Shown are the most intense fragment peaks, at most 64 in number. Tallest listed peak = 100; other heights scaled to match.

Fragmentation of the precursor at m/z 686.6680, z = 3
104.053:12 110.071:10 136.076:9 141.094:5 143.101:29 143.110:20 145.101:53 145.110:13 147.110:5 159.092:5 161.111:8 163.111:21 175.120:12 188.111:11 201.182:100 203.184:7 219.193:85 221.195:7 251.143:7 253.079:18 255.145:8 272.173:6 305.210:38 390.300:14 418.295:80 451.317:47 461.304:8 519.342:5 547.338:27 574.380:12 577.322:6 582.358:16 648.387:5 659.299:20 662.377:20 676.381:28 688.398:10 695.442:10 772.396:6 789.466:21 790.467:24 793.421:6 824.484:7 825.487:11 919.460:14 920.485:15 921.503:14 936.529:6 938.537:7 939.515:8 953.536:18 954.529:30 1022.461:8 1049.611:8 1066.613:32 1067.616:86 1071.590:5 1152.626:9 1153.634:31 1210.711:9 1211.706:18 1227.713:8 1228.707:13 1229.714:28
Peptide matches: {"[iTRAQ8plex]-GVSGGMC[Carbamidomethyl]SVFLPEEER": 0.90}
Modified residues: an iTRAQ 8-plex tag on the N-terminus and carbamidomethylation on C7; Precursor mass error: -2.1 ppm; Intensity explained: 9%; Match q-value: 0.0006; From protein: Transcription elongation factor SPT5 (C7M84_000879, A0A423TV89); Protein positions: 950-965; Organism: Penaeus vannamei; Neutral mass: 2056.982 Da; Residues the ladder does not order: G1-V2, S3-G5, C7-V9, P12-E15
What each peak is: 175.120 (y1+) | 659.299 (y5+) | 772.396 (y6+) | 919.460 (y7+) | 461.304 (b2+) | 662.377 (b5+) | 793.421 (b6+) | 1022.461 (b8-H2O+) | 104.053 (imm(M))

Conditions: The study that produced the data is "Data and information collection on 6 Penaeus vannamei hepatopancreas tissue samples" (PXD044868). Taxonomy: Penaeus vannamei. Sample details: material: hepatopancreas; treatment: white spot syndrome virus infection; time: 12 h post infection. Proteins were digested with trypsin. Measurements were performed with Q Exactive HF as the instrument.